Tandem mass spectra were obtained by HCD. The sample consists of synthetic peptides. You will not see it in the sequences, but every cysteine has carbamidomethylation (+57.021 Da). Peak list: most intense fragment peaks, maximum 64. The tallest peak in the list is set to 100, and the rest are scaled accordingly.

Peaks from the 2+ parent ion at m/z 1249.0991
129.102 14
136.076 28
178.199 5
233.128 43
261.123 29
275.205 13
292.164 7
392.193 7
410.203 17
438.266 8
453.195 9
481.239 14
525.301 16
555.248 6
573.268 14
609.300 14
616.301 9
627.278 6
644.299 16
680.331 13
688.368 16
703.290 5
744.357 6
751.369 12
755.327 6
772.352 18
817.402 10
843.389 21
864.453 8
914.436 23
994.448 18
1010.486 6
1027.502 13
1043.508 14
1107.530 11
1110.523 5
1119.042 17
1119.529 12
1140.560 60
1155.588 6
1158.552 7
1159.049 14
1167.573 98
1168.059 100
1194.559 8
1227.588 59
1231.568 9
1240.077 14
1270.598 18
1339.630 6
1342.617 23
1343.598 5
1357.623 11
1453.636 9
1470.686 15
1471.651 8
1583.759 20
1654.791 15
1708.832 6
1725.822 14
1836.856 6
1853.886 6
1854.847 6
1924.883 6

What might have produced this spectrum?
YPPSQAQAALQDSPPEEYSYKK
ID confidence: 99%
Alternative assignments: none in contention

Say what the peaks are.
1167.573 = y21²⁺ | 1140.560 = y9 | 1227.588 = y10 | 233.128 = a2 | 261.123 = b2 | 136.076 = Y immonium | 1342.617 = y11 | 914.436 = b9 | 843.389 = b8 | 1583.759 = y13 | 772.352 = b7 | 1270.598 = b12 | 1119.042 = y20²⁺ | 410.203 = internal PPSQ | 644.299 = b6 | 525.301 = y4 | 688.368 = y5 | 1470.686 = y12 | 1654.791 = y14 | 609.300 = internal PPSQAQ | 129.102 = y1-H2O | 481.239 = internal PPSQA | 573.268 = b5 | 1159.049 = y21-NH3²⁺ | 1240.077 = precursor-H2O²⁺ | 1043.508 = y8 | 1725.822 = y15 | 275.205 = y2 | 1027.502 = b10 | 1357.623 = b13 | 817.402 = y6 | 1453.636 = y12-NH3 | 453.195 = internal PPEE | 438.266 = y3 | 292.164 = internal YK | 1158.552 = y21-H2O²⁺ | 1339.630 = b13-H2O | 1010.486 = b10-NH3 | 555.248 = b5-H2O | 1853.886 = y16 | 627.278 = b6-NH3 | 1836.856 = y16-NH3 | 1708.832 = y15-NH3 | 1155.588 = b11 | 755.327 = b7-NH3 | 1110.523 = y20-NH3²⁺ | 703.290 = internal PPEEYS

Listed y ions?
y2, y3, y4, y5, y6, y8, y9, y10, y11, y12, y13, y14, y15, y16, y20 and y21.

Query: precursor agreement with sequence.
The calculated value is m/z 1249.0977, and the resulting error is +1.1 ppm.